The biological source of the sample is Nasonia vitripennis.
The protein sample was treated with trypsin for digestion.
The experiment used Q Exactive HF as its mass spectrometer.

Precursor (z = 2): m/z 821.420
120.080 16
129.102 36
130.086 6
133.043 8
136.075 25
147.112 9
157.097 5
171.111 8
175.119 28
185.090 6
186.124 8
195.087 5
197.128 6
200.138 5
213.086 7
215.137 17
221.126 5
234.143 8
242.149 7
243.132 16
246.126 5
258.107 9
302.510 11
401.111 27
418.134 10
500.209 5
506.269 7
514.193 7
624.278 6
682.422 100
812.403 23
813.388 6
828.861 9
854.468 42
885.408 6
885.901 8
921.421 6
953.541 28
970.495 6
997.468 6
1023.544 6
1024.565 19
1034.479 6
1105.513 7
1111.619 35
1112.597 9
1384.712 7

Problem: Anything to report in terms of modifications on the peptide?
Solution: Yes, it carries carbamidomethylation on C3.

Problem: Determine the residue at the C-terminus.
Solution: That is arginine (R).

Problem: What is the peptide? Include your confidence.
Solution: QEC[Carbamidomethyl]LSAVGDPSPLIR
Reliability: confident

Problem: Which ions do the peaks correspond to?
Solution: [(682.422, "y(6)"), (854.468, "y(8)"), (129.102, "internal VG-CO"), (1111.619, "y(11)"), (953.541, "y(9)"), (175.119, "y(1)"), (401.111, "b(3)-NH3"), (812.403, "p-H2O^2"), (1024.565, "y(10)"), (418.134, "b(3)"), (258.107, "b(2)"), (133.043, "immonium C(cam)"), (171.111, "internal AV"), (514.193, "b(4)-NH3"), (213.086, "internal DP"), (1384.712, "y(13)"), (185.090, "internal PS"), (157.097, "internal VG")]

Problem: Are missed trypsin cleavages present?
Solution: None present.

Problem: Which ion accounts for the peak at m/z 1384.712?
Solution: For m/z 1384.712, the assignment is y(13): the last 13 residues (CLSAVGDPSPLIR), charge 1+.

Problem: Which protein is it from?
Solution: Importin N-terminal domain-containing protein (A0A7M7GBH0), residues 93 to 107.